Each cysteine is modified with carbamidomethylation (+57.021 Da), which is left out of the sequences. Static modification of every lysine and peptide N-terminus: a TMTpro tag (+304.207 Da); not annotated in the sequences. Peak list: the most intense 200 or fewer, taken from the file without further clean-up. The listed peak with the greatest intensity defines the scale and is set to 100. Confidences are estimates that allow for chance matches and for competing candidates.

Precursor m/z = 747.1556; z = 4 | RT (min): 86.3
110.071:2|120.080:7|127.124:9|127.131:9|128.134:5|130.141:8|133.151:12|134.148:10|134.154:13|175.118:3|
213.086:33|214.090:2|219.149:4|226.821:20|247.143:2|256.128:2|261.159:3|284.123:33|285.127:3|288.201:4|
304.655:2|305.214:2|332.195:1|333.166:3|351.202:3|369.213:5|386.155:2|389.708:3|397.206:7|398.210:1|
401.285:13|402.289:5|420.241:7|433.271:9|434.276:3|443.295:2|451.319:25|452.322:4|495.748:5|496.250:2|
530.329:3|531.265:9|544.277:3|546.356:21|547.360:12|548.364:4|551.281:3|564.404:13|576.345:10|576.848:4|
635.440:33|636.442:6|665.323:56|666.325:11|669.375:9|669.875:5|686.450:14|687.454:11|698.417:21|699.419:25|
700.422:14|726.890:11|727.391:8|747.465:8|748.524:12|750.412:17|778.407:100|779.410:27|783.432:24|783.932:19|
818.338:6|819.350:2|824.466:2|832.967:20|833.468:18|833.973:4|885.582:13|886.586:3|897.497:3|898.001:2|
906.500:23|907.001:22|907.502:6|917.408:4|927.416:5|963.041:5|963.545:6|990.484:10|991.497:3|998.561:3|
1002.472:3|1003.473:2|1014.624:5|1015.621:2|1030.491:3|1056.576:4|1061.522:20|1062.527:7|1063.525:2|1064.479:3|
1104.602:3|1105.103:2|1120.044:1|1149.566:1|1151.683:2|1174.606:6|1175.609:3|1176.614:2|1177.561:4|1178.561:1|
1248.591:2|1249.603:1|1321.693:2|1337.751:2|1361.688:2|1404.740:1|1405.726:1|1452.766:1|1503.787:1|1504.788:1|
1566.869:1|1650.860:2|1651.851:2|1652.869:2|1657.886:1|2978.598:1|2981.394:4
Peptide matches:
- DMGGLPDALFVIDADHEHIAIK (prob. 99%)
Monoisotopic mass: 2984.5927 Da
Mass error: +0.2 ppm
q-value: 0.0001
Observed mass: 2984.593 Da
Stretches of unproven order: P6-D7, A14-D15, H18-I19
Annotated peaks:
778.407 b(5)
665.323 b(4)
213.086 int PD
635.440 y(3)
284.123 int PDA
779.410 b(5) 13C
451.319 y(1)
783.432 y(11)^2
906.500 y(13)^2
907.001 y(13)^2 13C
832.967 y(12)^2
1061.522 b(8)
783.932 y(11)^2 13C
833.468 y(12)^2 13C
750.412 a(5)
134.154 reporter
885.582 y(5)
564.404 y(2)
133.151 reporter
726.890 y(10)^2
666.325 b(4) 13C
990.484 b(7)
134.148 reporter
576.345 y(7)^2
669.375 y(9)^2
127.124 reporter
127.131 reporter
727.391 y(10)^2 13C
130.141 reporter
1062.527 b(8) 13C
397.206 int LPDA
120.080 immonium F
420.241 b(1)
963.545 y(14)^2 13C
636.442 y(3) 13C
907.502 y(13)^2 13C2
1174.606 b(9)
963.041 y(14)^2
669.875 y(9)^2 13C
128.134 reporter
1014.624 y(6)
833.973 y(12)^2 13C2
452.322 y(1) 13C
576.848 y(7)^2 13C
219.149 int FV-CO
285.127 int PDA 13C
886.586 y(5) 13C
998.561 y(15)^2
551.281 b(2)
544.277 int PDALF
1104.602 y(17)^2
1175.609 b(9) 13C
261.159 int LF
897.497 y(13)-H2O^2
443.295 y(5)^2
214.090 int PD 13C
247.143 int FV
305.214 intact tag
1105.103 y(17)^2 13C
1176.614 b(9) 13C2
1337.751 y(9)
1063.525 b(8) 13C2
898.001 y(13)-H2O^2 13C
110.071 immonium H
1151.683 y(7)
1015.621 y(6) 13C
332.195 int ALF
1452.766 y(10)
398.210 int LPDA 13C

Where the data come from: Enzyme: trypsin. The mass spectrometer was Orbitrap Fusion Lumos.